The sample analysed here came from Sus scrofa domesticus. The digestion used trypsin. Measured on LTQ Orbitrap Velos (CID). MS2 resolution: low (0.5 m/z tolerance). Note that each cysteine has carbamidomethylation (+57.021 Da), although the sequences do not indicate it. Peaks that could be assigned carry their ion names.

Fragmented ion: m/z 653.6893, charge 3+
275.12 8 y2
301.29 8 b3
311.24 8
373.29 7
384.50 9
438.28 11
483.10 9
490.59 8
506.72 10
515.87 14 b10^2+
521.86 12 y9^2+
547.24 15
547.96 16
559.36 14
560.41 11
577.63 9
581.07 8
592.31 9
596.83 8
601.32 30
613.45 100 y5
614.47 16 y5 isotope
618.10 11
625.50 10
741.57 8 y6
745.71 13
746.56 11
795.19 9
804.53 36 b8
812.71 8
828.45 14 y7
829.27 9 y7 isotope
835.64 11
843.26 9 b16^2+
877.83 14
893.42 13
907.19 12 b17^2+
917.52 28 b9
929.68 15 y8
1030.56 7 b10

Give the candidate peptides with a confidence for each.
1. GKDPSFTALLTSQPQIQK (confidence 99%)

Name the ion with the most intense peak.
The peak at m/z 613.45 comes from y5, that is, the last 5 residues (PQIQK), charge 1+.